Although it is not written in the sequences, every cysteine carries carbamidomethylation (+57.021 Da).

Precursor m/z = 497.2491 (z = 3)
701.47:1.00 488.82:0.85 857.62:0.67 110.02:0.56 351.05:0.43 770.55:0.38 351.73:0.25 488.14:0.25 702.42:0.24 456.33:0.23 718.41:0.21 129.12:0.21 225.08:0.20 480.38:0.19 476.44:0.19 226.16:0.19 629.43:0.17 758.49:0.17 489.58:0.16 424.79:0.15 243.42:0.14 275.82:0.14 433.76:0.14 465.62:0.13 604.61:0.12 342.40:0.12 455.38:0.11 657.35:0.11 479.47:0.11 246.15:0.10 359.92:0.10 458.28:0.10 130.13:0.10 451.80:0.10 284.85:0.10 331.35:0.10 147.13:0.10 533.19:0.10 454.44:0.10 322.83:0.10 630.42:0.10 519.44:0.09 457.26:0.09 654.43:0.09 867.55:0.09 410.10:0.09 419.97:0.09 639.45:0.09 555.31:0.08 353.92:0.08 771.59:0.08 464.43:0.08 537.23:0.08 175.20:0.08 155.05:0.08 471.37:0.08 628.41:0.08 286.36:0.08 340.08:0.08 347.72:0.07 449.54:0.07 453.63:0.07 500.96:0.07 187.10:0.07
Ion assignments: y1 = 147.13, y2 = 246.15, y5 = 604.61, y6 = 701.47, y9^2 = 479.47, b5 = 533.19, b6^2 = 331.35, b7 = 718.41, b7^2 = 359.92, b4-H2O or y4-H2O = 458.28, y4 or b4 = 476.44, y6 13C = 702.42
Best candidate: M[Oxidation]KAEGQGAPQTEVK
P(correct): 0.99
Modifications: oxidation on M1; Theoretical neutral mass: 1488.7242 Da; Share of listed intensity explained: 23%; Cleavages seen: 7 of 13; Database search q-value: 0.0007; Protein match: NLI interacting factor family phosphatase (TGME49_202550, S8F348); Organism: Toxoplasma gondii

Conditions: Taxonomy: Toxoplasma gondii. The proteins had been digested by trypsin. Mass spectrometer: Orbitrap Eclipse. MS2 resolution: low (0.5 m/z tolerance).